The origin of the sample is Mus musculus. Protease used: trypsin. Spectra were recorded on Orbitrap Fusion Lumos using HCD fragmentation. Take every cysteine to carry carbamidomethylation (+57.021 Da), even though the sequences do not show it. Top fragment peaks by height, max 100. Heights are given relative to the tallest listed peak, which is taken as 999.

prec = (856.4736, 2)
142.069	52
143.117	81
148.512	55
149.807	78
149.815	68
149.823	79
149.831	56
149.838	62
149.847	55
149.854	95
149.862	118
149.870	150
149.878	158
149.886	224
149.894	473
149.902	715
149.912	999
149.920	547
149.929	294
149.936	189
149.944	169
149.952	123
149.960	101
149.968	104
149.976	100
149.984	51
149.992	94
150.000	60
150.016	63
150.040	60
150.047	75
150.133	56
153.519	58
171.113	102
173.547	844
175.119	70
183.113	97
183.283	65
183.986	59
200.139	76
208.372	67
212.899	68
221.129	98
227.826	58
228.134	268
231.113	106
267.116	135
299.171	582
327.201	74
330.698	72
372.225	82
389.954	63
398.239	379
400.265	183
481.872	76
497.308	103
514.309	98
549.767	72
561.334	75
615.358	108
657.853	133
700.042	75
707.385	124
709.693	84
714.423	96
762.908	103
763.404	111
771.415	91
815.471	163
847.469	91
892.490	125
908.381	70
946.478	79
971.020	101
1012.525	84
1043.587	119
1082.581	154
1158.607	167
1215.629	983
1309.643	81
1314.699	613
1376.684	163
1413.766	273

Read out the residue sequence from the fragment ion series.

Given a precursor m/z of 856.4736 and a charge of 2+, the neutral mass equals 1710.933 Da.

y series, C-terminal residue first, counted from water plus a proton (19.018):
y1 175.119: +156.101 = R
y3 400.265: +225.146 = perhaps K + P (order unknown)
y4 514.309: +114.044 = N
y5 615.358: +101.049 = T
y6 714.423: +99.065 = V
y7 815.471: +101.048 = T
y9 1043.587: +228.116 = perhaps D + L/I, or E + V (order unknown)
y10 1158.607: +115.020 = D
y11 1215.629: +57.022 = G
y12 1314.699: +99.070 = V
y13 1413.766: +99.067 = V
The whole peptide (MH+) lies 298.17 above the last y ion, matching an open gap

b ions read from the N-terminal end; the starting point is a proton (1.007):
b2 171.113: +170.106 = perhaps A + V, or G + L/I (order unknown)
b3 299.171: +128.058 = Q
b4 398.239: +99.068 = V
b5 497.308: +99.069 = V

What the steps support is [170.106 Da]QVVGD[228.116 Da]TVTN[225.146 Da]R; they leave the rest open.

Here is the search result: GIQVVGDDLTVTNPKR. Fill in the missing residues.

GI weighs 170.106, for the gap of 170.106.
DL weighs 228.111, for the gap of 228.116.
PK weighs 225.148, for the gap of 225.146.
Peptide mass: 1710.926 Da (calculated).

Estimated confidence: firm
Fragment assignments: a2 = 143.117 | b2 = 171.113 | y1 = 175.119 | b3 = 299.171 | int(QVV) = 327.201 | b4 = 398.239 | y3 = 400.265 | b5 = 497.308 | y4 = 514.309 | y5 = 615.358 | y12^2 = 657.853 | y13^2 = 707.385 | y6 = 714.423 | y14-NH3^2 = 762.908 | y14-NH3^2 iso1 = 763.404 | y14^2 = 771.415 | y7 = 815.471 | p-H2O^2 = 847.469 | y9 = 1043.587 | y10 = 1158.607 | y11 = 1215.629 | y12 = 1314.699 | y13 = 1413.766